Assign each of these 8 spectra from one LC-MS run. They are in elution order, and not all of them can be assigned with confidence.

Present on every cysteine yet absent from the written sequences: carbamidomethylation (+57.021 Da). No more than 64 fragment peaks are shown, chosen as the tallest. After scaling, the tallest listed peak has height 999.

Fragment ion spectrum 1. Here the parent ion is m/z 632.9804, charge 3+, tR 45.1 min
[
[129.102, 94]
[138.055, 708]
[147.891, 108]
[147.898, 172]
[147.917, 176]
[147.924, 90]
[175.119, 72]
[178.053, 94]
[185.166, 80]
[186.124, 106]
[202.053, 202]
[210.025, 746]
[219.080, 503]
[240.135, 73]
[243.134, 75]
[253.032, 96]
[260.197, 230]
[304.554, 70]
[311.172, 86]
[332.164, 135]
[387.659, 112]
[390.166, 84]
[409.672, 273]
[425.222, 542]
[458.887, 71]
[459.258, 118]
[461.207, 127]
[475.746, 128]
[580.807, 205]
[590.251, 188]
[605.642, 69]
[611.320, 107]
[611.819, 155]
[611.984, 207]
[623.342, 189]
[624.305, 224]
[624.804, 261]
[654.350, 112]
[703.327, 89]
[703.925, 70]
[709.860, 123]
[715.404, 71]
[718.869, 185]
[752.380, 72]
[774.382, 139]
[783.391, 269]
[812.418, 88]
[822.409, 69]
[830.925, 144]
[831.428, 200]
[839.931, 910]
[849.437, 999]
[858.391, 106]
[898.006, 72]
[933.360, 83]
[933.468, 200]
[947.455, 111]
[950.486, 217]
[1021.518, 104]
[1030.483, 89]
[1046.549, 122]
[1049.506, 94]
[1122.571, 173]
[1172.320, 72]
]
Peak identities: 260.197 -> y2 +LK | 623.342 -> y5 +YAE | 752.380 -> y6 +E | 849.437 -> y7 +P | 425.222 -> y7^2 | 950.486 -> y8 +T | 475.746 -> y8^2 | 1021.518 -> y9 +A | 1122.571 -> y10 +T | 654.350 -> y12^2 +GK | 718.869 -> y13^2 +E | 783.391 -> y14^2 +E | 839.931 -> y15^2 +L | 219.080 -> b2 +AM[+15.9949] | 332.164 -> b3 +L | 461.207 -> b4 +E | 590.251 -> b5 +E | 947.455 -> b9 | 129.102 -> y1-18 | 831.428 -> y7-18 | 709.860 -> y13-18^2 | 774.382 -> y14-18^2 | 830.925 -> y15-18^2 | 812.418 -> b8-64 | 1030.483 -> b10-18 | 186.124 -> int. GK | 243.134 -> int. LE | 390.166 -> int. PEY | 703.327 -> int. PEYAEL
Best candidate: AM[+15.9949]LEEGKTATPEYAELK (confidence 0.99)
Intensity explained: 54% | Protein: superoxide dismutase (sodA, A0A916KMI9) | Taxon: Dehalococcoides mccartyi | Residues the ladder does not order: A1-M2, G6-K7, Y13-E15, L16-K17

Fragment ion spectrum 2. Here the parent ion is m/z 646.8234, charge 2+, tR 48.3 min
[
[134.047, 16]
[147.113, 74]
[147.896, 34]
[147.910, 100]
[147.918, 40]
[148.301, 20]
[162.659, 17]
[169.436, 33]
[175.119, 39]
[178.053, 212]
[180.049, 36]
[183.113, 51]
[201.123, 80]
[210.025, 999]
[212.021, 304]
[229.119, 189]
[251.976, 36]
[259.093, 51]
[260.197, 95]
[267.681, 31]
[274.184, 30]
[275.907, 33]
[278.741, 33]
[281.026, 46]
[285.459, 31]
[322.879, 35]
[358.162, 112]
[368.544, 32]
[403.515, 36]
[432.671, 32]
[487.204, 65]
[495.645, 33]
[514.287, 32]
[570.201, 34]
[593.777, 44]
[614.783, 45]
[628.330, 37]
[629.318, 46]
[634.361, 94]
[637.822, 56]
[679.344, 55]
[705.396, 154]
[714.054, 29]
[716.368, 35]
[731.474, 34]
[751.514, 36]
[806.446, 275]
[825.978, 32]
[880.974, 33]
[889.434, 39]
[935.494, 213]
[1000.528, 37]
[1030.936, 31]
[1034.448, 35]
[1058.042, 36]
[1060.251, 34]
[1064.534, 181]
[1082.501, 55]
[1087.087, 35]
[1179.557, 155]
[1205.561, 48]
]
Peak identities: 147.113 -> y1 +K | 260.197 -> y2 +L | 634.361 -> y5 +M[+15.9949]QV | 705.396 -> y6 +A | 806.446 -> y7 +T | 935.494 -> y8 +E | 1064.534 -> y9 +E | 1179.557 -> y10 +D | 229.119 -> b2 +LD | 358.162 -> b3 +E | 487.204 -> b4 +E | 1000.528 -> y9-64 | 201.123 -> a2 | 637.822 -> precursor-18^2
Best candidate: LDEETAM[+15.9949]QVLK (confidence 0.99)
Intensity explained: 36% | Protein: Probable transcriptional regulatory protein cbdbA400 (cbdbA400, Q3ZZK4) | Taxon: Dehalococcoides mccartyi | Residues the ladder does not order: M7-V9

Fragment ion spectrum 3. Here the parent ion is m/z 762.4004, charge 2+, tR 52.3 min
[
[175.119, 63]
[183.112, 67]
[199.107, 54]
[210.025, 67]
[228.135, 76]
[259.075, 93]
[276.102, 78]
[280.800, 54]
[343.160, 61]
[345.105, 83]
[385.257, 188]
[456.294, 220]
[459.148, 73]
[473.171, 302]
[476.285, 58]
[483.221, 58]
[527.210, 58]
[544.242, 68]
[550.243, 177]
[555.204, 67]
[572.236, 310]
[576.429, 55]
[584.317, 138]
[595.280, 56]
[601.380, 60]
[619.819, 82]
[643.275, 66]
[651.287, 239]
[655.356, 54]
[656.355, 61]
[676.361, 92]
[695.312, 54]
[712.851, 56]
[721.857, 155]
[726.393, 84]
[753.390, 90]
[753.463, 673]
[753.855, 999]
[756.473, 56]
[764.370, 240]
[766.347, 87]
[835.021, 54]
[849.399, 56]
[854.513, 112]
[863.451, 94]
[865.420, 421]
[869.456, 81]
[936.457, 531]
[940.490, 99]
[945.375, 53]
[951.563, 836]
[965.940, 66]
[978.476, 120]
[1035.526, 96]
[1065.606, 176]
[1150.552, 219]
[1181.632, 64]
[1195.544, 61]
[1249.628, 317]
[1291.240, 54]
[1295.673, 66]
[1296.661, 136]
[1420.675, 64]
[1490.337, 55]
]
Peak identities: 175.119 -> y1 +R | 584.317 -> y5 | 655.356 -> y6 +A | 726.393 -> y7 +A | 863.451 -> y8 +H | 978.476 -> y9 +D | 619.819 -> y11^2 +FL | 676.361 -> y12^2 +L | 869.456 -> b8 | 940.490 -> b9 +A
Best candidate: TALFLDHAAPSPQR (confidence 0.90); INDDNPTPSIAPIR selected as M+1 (confidence 0.05)
Intensity explained: 10% | Protein: 3-isopropylmalate dehydratase large subunit (leuC, A0A916KLX3) | Taxon: Dehalococcoides mccartyi | Residues the ladder does not order: T1-A2, F4-L5, P10-Q13
Likely also present: QM[+15.9949]VDVATLTGACSR, charge 2, m/z 762.86; its peaks: 276.102 -> b2 | 550.243 -> y5 | 651.287 -> y6 | 764.370 -> y7 | 865.420 -> y8 | 936.457 -> y9 | 1035.526 -> y10 | 1150.552 -> y11 | 1249.628 -> y12

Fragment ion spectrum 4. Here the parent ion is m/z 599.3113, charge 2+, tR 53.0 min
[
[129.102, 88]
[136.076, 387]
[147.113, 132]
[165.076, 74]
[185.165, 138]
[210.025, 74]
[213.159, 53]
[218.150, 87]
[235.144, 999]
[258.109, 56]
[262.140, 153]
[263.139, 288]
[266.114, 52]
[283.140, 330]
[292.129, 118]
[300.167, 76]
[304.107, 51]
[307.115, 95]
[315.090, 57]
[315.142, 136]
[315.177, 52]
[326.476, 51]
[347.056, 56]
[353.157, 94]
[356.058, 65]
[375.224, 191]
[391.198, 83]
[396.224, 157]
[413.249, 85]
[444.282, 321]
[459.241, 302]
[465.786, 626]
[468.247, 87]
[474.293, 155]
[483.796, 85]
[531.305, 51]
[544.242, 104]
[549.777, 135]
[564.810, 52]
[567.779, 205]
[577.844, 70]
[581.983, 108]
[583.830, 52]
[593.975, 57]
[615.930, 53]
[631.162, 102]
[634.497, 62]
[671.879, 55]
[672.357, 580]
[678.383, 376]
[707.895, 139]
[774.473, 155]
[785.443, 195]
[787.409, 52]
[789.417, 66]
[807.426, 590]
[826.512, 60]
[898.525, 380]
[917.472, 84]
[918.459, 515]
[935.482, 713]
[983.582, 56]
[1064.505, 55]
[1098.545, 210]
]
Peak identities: 147.113 -> y1 +K | 262.140 -> y2 +D | 375.224 -> y3 +L | 474.293 -> y4 +V | 678.383 -> y6 +GF | 807.426 -> y7 +E | 935.482 -> y8 +Q | 468.247 -> y8^2 | 1098.545 -> y9 +Y | 549.777 -> y9^2 | 263.139 -> b2 +VY | 391.198 -> b3 +Q | 129.102 -> y1-18 | 789.417 -> y7-18 | 917.472 -> y8-18 | 459.241 -> y8-18^2 | 235.144 -> a2 | 185.165 -> int. VL-28 | 213.159 -> int. VL | 258.109 -> int. QE | 292.129 -> int. YQ | 136.076 -> Imm-Y
Best candidate: VYQEGFVLDK (confidence 0.99)
Intensity explained: 48% | Protein: Protein NO VEIN C-terminal domain-containing protein (cbdbA1489, A0A916KNB6) | Taxon: Dehalococcoides mccartyi | Residues the ladder does not order: G5-F6

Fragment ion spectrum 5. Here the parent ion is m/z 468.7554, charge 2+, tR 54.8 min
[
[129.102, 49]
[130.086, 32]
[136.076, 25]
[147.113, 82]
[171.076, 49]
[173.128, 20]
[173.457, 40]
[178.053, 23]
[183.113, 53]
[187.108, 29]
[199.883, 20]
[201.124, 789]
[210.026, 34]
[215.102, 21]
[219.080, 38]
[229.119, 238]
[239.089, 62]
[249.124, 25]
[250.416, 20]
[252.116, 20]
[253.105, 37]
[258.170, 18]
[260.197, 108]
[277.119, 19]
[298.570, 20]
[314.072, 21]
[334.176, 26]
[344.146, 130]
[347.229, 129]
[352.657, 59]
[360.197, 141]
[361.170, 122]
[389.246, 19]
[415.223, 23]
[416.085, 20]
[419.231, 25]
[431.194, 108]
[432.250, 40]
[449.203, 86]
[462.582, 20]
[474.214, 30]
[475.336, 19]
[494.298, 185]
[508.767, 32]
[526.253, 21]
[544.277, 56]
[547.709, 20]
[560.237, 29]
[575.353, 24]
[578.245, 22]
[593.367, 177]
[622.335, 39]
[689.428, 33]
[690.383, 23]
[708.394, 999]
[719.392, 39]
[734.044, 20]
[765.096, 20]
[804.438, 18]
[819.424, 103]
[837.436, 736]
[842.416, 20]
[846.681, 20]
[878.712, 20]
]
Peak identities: 147.113 -> y1 +K | 260.197 -> y2 +I | 347.229 -> y3 +S | 494.298 -> y4 +F | 593.367 -> y5 +V | 708.394 -> y6 +D | 837.436 -> y7 +E | 229.119 -> b2 +VE | 344.146 -> b3 +D | 129.102 -> y1-18 | 130.086 -> y1-17 | 575.353 -> y5-18 | 690.383 -> y6-18 | 819.424 -> y7-18 | 201.124 -> a2 | 187.108 -> int. DV-28 | 215.102 -> int. DV | 334.176 -> int. VFS | 449.203 -> int. DVFS
Best candidate: VEDVFSIK (confidence 0.99)
Intensity explained: 72% | Protein: Elongation factor Tu (tuf, Q3ZXX3) | Taxon: Dehalococcoides mccartyi | Residues the ladder does not order: none

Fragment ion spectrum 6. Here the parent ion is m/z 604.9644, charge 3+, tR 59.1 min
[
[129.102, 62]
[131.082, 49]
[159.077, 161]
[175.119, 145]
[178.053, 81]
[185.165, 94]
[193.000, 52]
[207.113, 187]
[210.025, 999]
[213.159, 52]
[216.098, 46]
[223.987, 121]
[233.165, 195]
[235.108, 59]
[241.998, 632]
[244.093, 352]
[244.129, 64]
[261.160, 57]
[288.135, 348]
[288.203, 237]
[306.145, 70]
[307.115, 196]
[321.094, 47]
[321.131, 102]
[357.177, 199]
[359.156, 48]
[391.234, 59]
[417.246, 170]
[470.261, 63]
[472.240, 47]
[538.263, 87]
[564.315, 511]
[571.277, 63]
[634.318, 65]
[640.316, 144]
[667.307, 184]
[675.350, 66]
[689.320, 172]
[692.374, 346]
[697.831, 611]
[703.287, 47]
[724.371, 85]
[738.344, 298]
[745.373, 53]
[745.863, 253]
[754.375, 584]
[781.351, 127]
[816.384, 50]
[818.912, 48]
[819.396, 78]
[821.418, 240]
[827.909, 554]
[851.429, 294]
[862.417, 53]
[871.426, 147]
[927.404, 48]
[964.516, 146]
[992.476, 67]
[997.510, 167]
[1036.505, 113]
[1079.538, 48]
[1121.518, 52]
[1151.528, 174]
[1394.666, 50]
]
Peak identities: 175.119 -> y1 +R | 288.203 -> y2 +I | 417.246 -> y3 +E | 564.315 -> y4 +F | 692.374 -> y5 +Q | 821.418 -> y6 +E | 1036.505 -> y8 +SQ | 1151.528 -> y9 +D | 640.316 -> y10^2 +K | 1394.666 -> y11 +D | 697.831 -> y11^2 | 754.375 -> y12^2 +I | 827.909 -> y13^2 +F | 871.426 -> y14^2 +S | 159.077 -> b2 +AS | 306.145 -> b3 +F | 992.476 -> b9 | 1121.518 -> b10 +E | 675.350 -> y5-17 | 689.320 -> y11-17^2 | 745.373 -> y12-18^2 | 745.863 -> y12-17^2 | 819.396 -> y13-17^2 | 862.417 -> y14-18^2 | 288.135 -> b3-18 | 131.082 -> a2 | 207.113 -> int. SF-28 | 216.098 -> int. SQ | 233.165 -> int. FI-28 | 235.108 -> int. SF | 244.129 -> int. DK | 261.160 -> int. FI | 359.156 -> int. DKD | 472.240 -> int. IDKD
Best candidate: ASFIDKDSQEQFEIR (confidence 0.99)
Intensity explained: 56% | Protein: Small ribosomal subunit protein uS10 (rpsJ, Q3ZZM5) | Taxon: Dehalococcoides mccartyi | Residues the ladder does not order: S8-Q9

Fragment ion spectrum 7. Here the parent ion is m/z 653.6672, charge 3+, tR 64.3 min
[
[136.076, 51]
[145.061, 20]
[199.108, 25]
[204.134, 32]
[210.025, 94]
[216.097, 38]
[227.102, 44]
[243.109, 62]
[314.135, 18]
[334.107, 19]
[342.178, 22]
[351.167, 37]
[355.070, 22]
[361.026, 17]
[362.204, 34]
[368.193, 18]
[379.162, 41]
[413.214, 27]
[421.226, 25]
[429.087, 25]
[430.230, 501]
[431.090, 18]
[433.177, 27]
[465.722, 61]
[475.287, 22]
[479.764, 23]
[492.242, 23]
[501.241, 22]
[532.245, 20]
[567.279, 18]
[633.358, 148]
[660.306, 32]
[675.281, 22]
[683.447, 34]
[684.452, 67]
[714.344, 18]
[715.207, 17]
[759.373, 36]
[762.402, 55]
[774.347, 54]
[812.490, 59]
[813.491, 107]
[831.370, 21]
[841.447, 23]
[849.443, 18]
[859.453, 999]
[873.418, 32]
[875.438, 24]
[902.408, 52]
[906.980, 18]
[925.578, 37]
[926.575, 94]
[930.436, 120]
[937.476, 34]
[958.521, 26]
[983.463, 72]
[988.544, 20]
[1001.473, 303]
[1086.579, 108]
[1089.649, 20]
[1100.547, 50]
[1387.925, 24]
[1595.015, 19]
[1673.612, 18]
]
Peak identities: 362.204 -> y3 +SQK | 475.287 -> y4 +L | 633.358 -> y6 +SA | 762.402 -> y7 +E | 859.453 -> y8 +P | 430.230 -> y8^2 | 958.521 -> y9 +V | 479.764 -> y9^2 | 1086.579 -> y11 +GA | 243.109 -> b3 +GGQ | 342.178 -> b4 +V | 413.214 -> b5 +A | 675.281 -> b7 +DM[+15.9949] | 774.347 -> b8 +V | 873.418 -> b9 +V | 930.436 -> b10 +G | 1001.473 -> b11 +A | 1100.547 -> b12 +V | 841.447 -> y8-18 | 421.226 -> y8-18^2 | 937.476 -> b11-64 | 983.463 -> b11-18 | 199.108 -> int. PE-28 | 227.102 -> int. PE | 314.135 -> int. PES | 334.107 -> int. ADM[+15.9949] | 433.177 -> int. VADM[+15.9949]
Best candidate: GGQVADM[+15.9949]VVGAVPESALSQK (confidence 0.99)
Intensity explained: 69% | Protein: Thioredoxin (trx, A0A916KM61) | Taxon: Dehalococcoides mccartyi | Residues the ladder does not order: G1-Q3, D6-M7, S15-A16, S18-K20
Likely also present: SGAYIEGPVLIGK, charge 2, m/z 652.37; its peaks: 145.061 -> b2 | 204.134 -> y2 | 216.097 -> b3 | 379.162 -> b4 | 492.242 -> b5 | 683.447 -> y7 | 812.490 -> y8 | 925.578 -> y9

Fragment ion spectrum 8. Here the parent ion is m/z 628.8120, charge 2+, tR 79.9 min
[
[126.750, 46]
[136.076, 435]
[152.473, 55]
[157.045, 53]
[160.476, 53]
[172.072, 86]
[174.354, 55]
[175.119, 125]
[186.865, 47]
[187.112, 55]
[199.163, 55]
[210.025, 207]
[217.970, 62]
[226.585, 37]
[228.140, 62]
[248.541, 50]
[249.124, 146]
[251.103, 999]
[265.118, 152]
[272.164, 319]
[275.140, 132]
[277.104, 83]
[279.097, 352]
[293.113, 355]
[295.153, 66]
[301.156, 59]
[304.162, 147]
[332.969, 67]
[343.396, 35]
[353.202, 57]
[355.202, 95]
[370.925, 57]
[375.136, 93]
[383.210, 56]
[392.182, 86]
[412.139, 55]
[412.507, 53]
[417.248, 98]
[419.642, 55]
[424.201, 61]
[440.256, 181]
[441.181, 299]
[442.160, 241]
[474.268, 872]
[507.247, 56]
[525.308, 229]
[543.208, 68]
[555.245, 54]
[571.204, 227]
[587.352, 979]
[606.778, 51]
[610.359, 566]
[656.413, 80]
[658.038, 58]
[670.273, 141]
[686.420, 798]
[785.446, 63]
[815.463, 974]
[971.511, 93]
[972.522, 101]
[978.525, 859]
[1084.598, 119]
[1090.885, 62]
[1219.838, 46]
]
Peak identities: 175.119 -> y1 +R | 304.162 -> y2 +E | 417.248 -> y3 +L | 474.268 -> y4 +G | 587.352 -> y5 +L | 686.420 -> y6 +V | 815.463 -> y7 +E | 978.525 -> y8 +Y | 279.097 -> b2 +DY | 442.160 -> b3 +Y | 571.204 -> b4 +E | 670.273 -> b5 +V | 251.103 -> a2 | 543.208 -> a4 | 265.118 -> int. YE-28 | 293.113 -> int. YE | 392.182 -> int. YEV | 555.245 -> int. YYEV | 136.076 -> Imm-Y
Best candidate: DYYEVLGLER (confidence 0.65); DYYEVLGIER (confidence 0.35)

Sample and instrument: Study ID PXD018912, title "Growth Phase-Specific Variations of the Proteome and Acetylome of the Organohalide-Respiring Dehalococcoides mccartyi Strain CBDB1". Sample species: Dehalococcoides mccartyi CBDB1. Enzyme: trypsin.